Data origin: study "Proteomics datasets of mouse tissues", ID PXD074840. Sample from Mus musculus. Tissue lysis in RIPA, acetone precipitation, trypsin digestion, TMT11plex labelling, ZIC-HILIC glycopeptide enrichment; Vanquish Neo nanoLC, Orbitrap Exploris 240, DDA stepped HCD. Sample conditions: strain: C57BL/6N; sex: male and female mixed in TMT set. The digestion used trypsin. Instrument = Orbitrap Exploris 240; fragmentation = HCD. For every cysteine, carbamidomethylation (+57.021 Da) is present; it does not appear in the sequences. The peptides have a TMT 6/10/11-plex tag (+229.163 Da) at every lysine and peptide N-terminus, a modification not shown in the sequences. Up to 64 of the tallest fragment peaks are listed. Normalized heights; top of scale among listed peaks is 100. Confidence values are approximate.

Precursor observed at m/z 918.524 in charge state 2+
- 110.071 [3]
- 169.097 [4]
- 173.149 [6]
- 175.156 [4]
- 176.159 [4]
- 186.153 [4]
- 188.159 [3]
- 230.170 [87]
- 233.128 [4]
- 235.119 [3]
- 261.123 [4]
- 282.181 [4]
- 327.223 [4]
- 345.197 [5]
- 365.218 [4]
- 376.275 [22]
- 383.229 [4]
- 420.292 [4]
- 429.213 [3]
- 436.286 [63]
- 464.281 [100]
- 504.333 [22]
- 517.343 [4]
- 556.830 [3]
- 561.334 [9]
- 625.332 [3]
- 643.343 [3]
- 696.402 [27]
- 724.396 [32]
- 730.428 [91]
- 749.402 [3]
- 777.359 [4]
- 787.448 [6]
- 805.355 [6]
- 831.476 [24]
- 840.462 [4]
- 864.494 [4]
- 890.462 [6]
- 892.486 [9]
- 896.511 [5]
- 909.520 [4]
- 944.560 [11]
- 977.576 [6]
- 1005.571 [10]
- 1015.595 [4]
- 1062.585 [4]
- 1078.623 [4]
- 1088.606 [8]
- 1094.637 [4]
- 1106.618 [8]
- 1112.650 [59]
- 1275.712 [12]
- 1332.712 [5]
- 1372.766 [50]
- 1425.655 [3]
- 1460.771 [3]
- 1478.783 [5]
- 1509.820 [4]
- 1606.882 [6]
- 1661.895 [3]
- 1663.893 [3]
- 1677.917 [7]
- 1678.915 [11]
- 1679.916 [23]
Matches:
- PHPYPALTPEQK (confidence 0.99)
Modifications: only the fixed ones | Molecular formula: C80[13C]8H136N18[15N]2O22 | Theoretical neutral mass: 1835.0347 Da | Share of listed intensity explained: 84% | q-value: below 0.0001 | Organism: Mus musculus | Measured neutral mass: 1835.033 Da
Peaks accounted for:
| m/z | ion |
|---|---|
| 110.071 | imm. H |
| 169.097 | internal PA |
| 230.170 | cleaved tag |
| 233.128 | internal PY-CO |
| 235.119 | internal HP |
| 261.123 | internal PY |
| 282.181 | internal PAL |
| 327.223 | b1 |
| 376.275 | y1 |
| 383.229 | internal PALT |
| 429.213 | internal PYPA |
| 436.286 | a2 |
| 464.281 | b2 |
| 504.333 | y2 |
| 556.830 | y8++ |
| 561.334 | b3 |
| 643.343 | internal PYPALT |
| 696.402 | a4 |
| 724.396 | b4 |
| 730.428 | y4 |
| 831.476 | y5 |
| 864.494 | a6 |
| 892.486 | b6 |
| 909.520 | p-H2O++ |
| 944.560 | y6 |
| 977.576 | a7 |
| 1005.571 | b7 |
| 1015.595 | y7 |
| 1078.623 | a8 |
| 1088.606 | b8-H2O |
| 1094.637 | y8-H2O |
| 1106.618 | b8 |
| 1112.650 | y8 |
| 1275.712 | y9 |
| 1332.712 | b10 |
| 1372.766 | y10 |
| 1460.771 | b11 |
| 1509.820 | y11 |